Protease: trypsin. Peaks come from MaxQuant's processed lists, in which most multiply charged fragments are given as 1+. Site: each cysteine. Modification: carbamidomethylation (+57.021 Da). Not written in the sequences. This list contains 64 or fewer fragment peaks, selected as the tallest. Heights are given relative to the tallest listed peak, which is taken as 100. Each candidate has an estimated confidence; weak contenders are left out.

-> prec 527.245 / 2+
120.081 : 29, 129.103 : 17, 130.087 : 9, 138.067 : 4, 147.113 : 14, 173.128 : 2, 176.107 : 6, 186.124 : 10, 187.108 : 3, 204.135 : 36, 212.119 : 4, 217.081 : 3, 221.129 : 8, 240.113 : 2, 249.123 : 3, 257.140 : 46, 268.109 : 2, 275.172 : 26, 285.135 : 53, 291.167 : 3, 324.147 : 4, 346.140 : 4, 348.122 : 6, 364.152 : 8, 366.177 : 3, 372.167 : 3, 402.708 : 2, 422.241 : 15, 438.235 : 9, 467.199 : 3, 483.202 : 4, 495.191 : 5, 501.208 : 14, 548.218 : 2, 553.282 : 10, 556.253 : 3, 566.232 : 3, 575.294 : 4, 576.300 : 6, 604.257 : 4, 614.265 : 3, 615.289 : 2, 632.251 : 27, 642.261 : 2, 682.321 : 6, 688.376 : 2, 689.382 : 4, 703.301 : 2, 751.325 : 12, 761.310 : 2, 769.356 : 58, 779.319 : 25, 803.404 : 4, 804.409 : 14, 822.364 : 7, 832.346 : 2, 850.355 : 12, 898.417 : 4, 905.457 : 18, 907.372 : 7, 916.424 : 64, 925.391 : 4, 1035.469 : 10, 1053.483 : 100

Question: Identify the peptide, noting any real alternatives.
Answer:
1. HFSEMFAGK [99%]

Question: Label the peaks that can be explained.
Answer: 120.081: imm(F) | 129.103: y1-18 | 130.087: y1-17 | 147.113: y1 | 186.124: y2-18 | 187.108: y2-17 | 204.135: y2 | 217.081: SE internal | 257.140: a2 | 275.172: y3 | 285.135: b2 | 346.140: FSE-18 internal | 348.122: SEM internal | 364.152: FSE internal | 372.167: b3 | 422.241: y4 | 483.202: b4-18 | 495.191: FSEM internal | 501.208: b4 | 553.282: y5 | 604.257: a5 | 632.251: b5 | 682.321: y6 | 751.325: a6 | 761.310: b6-18 | 769.356: y7 | 779.319: b6 | 822.364: a7 | 832.346: b7-18 | 850.355: b7 | 898.417: y8-18 | 907.372: b8 | 916.424: y8 | 1053.483: p

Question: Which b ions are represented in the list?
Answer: b2, b3, b4, b5, b6, b7 and b8.

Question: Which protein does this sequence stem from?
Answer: Hydroxysteroid dehydrogenase-like protein 2 (LOC113494723, A0A7E5VKX6, Trichoplusia ni), residues 392 to 400.

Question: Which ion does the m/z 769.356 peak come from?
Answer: At m/z 769.356: y7, corresponding to the last 7 residues (SEMFAGK), charge 1+.